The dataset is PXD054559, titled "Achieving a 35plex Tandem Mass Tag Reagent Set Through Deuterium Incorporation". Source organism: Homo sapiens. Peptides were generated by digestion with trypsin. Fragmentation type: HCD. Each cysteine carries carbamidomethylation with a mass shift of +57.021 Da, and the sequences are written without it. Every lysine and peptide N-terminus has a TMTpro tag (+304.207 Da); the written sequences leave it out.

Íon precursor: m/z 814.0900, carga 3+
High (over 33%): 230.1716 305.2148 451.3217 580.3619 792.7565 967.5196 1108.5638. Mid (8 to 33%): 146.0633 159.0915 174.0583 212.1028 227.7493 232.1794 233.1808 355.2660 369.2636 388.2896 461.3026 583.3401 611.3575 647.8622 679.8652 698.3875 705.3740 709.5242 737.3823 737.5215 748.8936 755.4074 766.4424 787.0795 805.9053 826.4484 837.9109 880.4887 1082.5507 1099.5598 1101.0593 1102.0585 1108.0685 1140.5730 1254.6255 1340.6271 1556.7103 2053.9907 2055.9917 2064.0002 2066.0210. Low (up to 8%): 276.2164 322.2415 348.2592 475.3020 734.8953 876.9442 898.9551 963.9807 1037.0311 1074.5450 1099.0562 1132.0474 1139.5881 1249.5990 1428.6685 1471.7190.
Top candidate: KM(ox)ESEEDSNWEK
Confidence in the match: very strong
Could also be: nothing close
Modified residues: oxidation on M2 | Molecular formula: C86[13C]21H169N19[15N]6O36S | Precursor mass error: +3.0 ppm | Matched intensity: 41% | Cleavages seen: 9 of 11 | Source protein: Golgi phosphoprotein 3-like (GOLPH3L, Q9H4A5) | Taxon: Homo sapiens | Measured neutral mass: 2439.248 Da
Peak identities: 451.32: y1+ | 580.36: y2+ | 766.44: y3+ | 880.49: y4+ | 967.52: y5+ | 1082.55: y6+ | 1340.63: y8+ | 1556.71: y10+ | 737.52: b1+ | 369.26: b1++ | 679.87: b6++ | 737.38: b7++ | 837.91: b9++ | 709.52: a1+ | 792.76: precursor-CH4SO+++ | 159.09: immonium W | 305.21: intact tag